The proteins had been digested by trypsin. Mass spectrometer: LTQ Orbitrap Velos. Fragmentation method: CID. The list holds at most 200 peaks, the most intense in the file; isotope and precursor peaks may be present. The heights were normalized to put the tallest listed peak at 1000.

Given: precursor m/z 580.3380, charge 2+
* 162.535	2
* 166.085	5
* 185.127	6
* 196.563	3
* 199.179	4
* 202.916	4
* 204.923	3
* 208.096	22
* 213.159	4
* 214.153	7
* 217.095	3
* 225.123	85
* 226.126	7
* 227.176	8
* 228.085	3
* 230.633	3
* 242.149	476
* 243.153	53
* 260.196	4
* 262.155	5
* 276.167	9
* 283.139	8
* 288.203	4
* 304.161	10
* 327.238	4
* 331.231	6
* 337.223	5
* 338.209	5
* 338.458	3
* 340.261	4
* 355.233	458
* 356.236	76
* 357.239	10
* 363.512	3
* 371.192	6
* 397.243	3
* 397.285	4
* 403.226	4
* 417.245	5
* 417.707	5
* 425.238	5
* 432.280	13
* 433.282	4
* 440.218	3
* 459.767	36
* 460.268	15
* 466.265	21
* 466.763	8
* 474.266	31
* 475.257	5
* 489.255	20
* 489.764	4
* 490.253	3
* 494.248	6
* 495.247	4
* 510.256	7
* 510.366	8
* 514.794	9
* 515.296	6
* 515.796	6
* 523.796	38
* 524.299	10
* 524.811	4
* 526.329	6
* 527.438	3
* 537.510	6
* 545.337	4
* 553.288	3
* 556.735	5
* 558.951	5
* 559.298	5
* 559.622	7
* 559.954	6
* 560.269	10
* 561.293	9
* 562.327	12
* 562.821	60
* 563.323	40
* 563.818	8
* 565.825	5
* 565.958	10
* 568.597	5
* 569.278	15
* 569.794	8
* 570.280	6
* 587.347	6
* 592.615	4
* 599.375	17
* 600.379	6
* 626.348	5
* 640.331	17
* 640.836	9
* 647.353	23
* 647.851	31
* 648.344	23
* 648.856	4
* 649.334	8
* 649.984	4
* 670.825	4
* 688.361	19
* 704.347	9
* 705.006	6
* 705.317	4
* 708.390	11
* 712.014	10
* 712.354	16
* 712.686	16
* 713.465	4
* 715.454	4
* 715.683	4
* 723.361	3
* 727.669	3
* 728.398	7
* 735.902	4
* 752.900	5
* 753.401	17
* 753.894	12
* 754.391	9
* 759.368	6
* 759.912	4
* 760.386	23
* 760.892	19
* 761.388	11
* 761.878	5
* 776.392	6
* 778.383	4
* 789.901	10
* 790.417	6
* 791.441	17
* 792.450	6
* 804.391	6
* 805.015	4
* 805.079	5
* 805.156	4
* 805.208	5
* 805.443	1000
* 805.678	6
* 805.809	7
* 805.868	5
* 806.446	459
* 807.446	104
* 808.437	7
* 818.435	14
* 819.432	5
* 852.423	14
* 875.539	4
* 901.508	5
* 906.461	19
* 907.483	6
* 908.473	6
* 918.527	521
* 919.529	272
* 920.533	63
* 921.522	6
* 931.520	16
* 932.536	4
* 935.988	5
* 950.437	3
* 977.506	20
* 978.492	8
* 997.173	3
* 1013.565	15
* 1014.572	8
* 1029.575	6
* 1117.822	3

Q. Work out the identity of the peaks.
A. y7 (805.443) | y8 (918.527) | b2 (242.149) | b3 (355.233) | y8 isotope (919.529) | b2-NH3 (225.123) | b3 isotope (356.236) | y8 2nd isotope (920.533) | b2 isotope (243.153) | y9++ (523.796) | y8++ (459.767) | y8++ isotope (460.268) | b9 (1013.565) | y4 (432.280) | y6 (708.390) | y9++ isotope (524.299) | b3 2nd isotope (357.239) | y9-H2O++ (514.794) | b9 isotope (1014.572) | b6 (728.398) | b2-NH3 isotope (226.126) | a2 (214.153) | int. AI (185.127) | y3 (331.231) | y9-H2O++ 2nd isotope (515.796) | y9-H2O++ isotope (515.296) | y8-NH3 (901.508) | b3-NH3 (338.209) | b3-H2O (337.223) | y7++ (403.226) | y4 isotope (433.282) | y2 (260.196) | a3 (327.238)

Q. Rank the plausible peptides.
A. IQIPFETAIK - 99%

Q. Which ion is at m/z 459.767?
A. m/z 459.767 is y8++: the last 8 residues (IPFETAIK), charge 2+.